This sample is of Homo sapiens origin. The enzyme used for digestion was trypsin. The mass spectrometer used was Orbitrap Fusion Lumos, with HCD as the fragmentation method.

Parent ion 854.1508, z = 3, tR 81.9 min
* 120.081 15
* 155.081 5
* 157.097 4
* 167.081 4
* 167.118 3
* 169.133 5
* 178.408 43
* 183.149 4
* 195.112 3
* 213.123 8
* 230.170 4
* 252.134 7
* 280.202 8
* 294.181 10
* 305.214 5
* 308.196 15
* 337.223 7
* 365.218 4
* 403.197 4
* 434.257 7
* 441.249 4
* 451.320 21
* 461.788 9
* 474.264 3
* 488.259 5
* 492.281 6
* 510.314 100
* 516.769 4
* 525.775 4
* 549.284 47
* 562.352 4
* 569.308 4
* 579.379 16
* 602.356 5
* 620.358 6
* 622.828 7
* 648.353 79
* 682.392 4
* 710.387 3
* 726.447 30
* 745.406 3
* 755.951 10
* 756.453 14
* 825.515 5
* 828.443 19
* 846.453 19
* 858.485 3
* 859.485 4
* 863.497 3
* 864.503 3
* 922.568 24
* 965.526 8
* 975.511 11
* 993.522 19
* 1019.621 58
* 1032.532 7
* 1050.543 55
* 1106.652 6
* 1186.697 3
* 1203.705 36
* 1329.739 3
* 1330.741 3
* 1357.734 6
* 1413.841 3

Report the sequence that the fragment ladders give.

The precursor is at m/z 854.1508, its charge is 3+, and its neutral mass is 2559.431 Da.

From the C-terminus, the y series, with water plus one proton (19.018) as its origin:
y1 451.320: +432.302 = K(+304.21)
y2 579.379: +128.059 = Q
y3 726.447: +147.068 = F
y4 825.515: +99.068 = V
y5 922.568: +97.053 = P
y6 1019.621: +97.053 = P
y7 1106.652: +87.031 = S
y8 1203.705: +97.053 = P
y10 1413.841: +210.136 = possibly L/I + P (order not shown)
Delta mass, final y ion to intact peptide (MH+): 1146.60 = an open gap

b-ion ladder, read starting at the N-terminus, from a single proton (1.007):
b1 434.257: +433.250 = E with the terminal +304.21
b2 549.284: +115.027 = D
b3 648.353: +99.069 = V
b4 745.406: +97.053 = P
b5 846.453: +101.047 = T
b6 993.522: +147.069 = F
b7 1050.543: +57.021 = G
b ion 1357.734: +307.191 = an open gap

Across the two ladders, b 1050.543 to the complement of y 1413.841: 97.06 = P

Sequence with mass gaps: [TMTpro]-EDVPTFGP{210.136}PSPPVFQK[TMTpro].

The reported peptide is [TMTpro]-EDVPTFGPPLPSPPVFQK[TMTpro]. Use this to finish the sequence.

210.136 Da is PL, whose residues add up to 210.137.
The whole peptide comes to 2559.423 Da, against 2559.431 measured.

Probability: 99%
Assignments:
120.081 F immonium
155.081 internal-GP
167.118 internal-PP-CO
195.112 internal-PP
252.134 internal-GPP
294.181 internal-PPV
305.214 whole tag
308.196 internal-PPL
365.218 internal-GPPL
403.197 internal-PTFG
434.257 b1
441.249 internal-PPVF
451.320 y1
461.788 y5++
492.281 internal-PPLPS
510.314 y6++
549.284 b2
562.352 y2-NH3
569.308 internal-PPVFQ
579.379 y2
602.356 y8++
620.358 a3
648.353 b3
726.447 y3
745.406 b4
755.951 y11++
756.453 y11++ isotope
825.515 y4
828.443 b5-H2O
846.453 b5
922.568 y5
965.526 a6
975.511 b6-H2O
993.522 b6
1019.621 y6
1032.532 b7-H2O
1050.543 b7
1106.652 y7
1203.705 y8
1329.739 a10
1330.741 a10 isotope
1357.734 b10
1413.841 y10